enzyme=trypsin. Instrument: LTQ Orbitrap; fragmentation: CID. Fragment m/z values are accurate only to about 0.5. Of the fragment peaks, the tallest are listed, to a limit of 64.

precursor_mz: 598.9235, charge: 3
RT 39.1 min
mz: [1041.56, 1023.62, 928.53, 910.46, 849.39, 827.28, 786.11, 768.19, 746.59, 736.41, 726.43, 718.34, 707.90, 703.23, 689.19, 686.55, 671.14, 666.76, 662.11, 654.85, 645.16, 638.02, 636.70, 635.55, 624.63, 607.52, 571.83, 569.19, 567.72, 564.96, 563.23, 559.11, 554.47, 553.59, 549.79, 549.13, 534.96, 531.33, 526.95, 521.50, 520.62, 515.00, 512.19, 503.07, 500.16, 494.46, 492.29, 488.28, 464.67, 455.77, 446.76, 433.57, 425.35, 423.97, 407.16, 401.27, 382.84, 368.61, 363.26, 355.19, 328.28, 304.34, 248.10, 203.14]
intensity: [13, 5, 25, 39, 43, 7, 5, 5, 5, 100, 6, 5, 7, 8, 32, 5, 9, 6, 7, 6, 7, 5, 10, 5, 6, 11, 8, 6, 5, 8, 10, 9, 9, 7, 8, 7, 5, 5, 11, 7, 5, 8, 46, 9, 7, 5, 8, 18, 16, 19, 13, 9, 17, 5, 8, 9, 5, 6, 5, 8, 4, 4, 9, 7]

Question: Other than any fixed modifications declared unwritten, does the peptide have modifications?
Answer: Negative.

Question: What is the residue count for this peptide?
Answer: Peptide length = 16 residues.

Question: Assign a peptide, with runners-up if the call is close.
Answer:
#1 ESSDSTHTTIEDEDTK (confidence 99%)

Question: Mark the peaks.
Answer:
- y2, 248.10
- y3, 363.26
- b4-H2O, 401.27
- y7²⁺, 425.35
- b5-H2O, 488.28
- y4, 492.29
- y5 or b6, 607.52
- y12²⁺, 689.19
- y6-H2O, 718.34
- b7-H2O, 726.43
- y6, 736.41
- y13²⁺, 746.59
- y7, 849.39
- b9-H2O, 928.53
- b10-H2O, 1041.56

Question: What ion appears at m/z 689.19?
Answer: The m/z 689.19 peak is y12²⁺, meaning the last 12 residues (STHTTIEDEDTK), charge 2+.

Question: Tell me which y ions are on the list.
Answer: y2, y3, y4, y6, y7, y12 and y13.

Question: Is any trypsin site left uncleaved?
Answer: Count: 0.

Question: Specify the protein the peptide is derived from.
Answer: Calcium/calmodulin-dependent protein kinase type II subunit beta (CAMK2B, Q3MHJ9), residues 393 to 408.